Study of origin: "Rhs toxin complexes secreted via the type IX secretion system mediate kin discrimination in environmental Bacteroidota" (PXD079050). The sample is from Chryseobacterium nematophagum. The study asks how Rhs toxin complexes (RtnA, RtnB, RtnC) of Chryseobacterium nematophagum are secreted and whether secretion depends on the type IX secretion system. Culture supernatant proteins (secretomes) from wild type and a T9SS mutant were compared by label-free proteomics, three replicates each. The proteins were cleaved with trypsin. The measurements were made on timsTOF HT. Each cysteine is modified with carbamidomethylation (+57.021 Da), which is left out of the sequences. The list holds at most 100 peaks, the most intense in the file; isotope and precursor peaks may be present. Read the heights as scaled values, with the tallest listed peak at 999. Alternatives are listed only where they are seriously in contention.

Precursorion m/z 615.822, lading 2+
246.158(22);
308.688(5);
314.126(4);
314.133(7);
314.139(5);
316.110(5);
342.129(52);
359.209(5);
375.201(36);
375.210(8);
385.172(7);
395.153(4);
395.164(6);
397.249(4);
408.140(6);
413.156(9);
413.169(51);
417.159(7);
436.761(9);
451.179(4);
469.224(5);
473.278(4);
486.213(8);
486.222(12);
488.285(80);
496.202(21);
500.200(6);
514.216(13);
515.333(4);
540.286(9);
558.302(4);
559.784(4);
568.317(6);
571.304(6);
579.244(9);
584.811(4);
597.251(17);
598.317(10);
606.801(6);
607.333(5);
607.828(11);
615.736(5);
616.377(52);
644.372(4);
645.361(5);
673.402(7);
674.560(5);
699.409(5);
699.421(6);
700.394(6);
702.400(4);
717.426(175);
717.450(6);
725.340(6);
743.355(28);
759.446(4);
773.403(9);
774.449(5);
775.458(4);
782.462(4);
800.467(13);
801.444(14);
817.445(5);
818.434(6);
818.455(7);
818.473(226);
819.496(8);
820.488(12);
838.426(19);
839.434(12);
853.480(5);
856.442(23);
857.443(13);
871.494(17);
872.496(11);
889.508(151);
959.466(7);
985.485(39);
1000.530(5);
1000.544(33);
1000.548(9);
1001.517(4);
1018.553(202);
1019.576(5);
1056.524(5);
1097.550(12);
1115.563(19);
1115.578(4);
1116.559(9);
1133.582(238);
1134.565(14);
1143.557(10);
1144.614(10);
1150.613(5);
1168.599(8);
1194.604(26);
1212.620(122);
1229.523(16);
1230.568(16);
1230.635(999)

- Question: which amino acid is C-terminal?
  Arginine, i.e. R.

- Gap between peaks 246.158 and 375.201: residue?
  The residue mass of glutamate (E) is 129.043, which matches the gap of 129.043.

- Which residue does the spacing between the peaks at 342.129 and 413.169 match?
  Spacing 71.040 -> alanine (A), residue mass 71.037.

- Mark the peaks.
  246.158 y2
375.201 y3
488.285 y4
308.688 y5++
717.426 y6
818.473 y7
889.508 y8
1018.553 y9
1133.582 y10
342.129 b3
413.169 b4
514.216 b5
743.355 b7
856.442 b8
985.485 b9
1056.524 b10
699.421 y6-H2O
700.394 y6-NH3
800.467 y7-H2O
801.444 y7-NH3
871.494 y8-H2O
1000.544 y9-H2O
1001.517 y9-NH3
1115.563 y10-H2O
395.153 b4-H2O
496.202 b5-H2O
597.251 b6-H2O
725.340 b7-H2O
838.426 b8-H2O
314.133 a3
385.172 a4
486.222 a5
1230.635 prec
417.159 internal-DEAT
839.434 b8-H2O iso1
857.443 b8 iso1
872.496 y8-H2O iso1
1116.559 y10-H2O iso1

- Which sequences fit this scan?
  PDEATTKIEAR (0.99)

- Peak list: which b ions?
  b3, b4, b5, b7, b8, b9 and b10.

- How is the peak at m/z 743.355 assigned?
  At m/z 743.355 the ion is b7, which denotes the first 7 residues (PDEATTK), charge 1+.

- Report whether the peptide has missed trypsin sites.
  1: after K7.

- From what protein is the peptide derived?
  Uncharacterized protein (D1632_11715, A0A3M7L8K2), residues 276 to 286 (not unique: other genes encoding it, 1).